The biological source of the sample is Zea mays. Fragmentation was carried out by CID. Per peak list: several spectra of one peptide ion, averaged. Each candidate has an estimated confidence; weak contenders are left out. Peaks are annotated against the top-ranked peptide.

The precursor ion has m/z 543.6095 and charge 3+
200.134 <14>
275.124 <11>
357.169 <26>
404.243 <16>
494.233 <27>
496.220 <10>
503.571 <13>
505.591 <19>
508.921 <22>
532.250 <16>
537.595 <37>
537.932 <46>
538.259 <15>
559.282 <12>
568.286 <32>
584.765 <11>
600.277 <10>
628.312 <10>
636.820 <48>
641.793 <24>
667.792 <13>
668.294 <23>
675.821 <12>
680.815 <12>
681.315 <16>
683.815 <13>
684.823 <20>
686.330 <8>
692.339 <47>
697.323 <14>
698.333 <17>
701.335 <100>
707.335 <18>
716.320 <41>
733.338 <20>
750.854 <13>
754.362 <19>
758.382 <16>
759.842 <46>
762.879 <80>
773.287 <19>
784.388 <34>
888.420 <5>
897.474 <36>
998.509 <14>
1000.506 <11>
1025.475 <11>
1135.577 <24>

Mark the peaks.
  200.134 a2
  275.124 int HH
  357.169 b3
  404.243 y4
  494.233 b4
  505.591 y13+++
  537.595 parent-H2O+++
  537.932 parent-NH3+++
  538.259 parent-NH3+++ M+1
  559.282 y10-H2O++
  568.286 y10++
  628.312 y11-NH3++
  636.820 y11++
  641.793 b11++
  692.339 y12-H2O++
  698.333 b12++
  701.335 y12++
  733.338 b13-NH3++
  784.388 y7
  897.474 y8
  998.509 y9
  1135.577 y10

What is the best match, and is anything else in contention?
1. NLEHHTLNEHGLSK, confident, 99%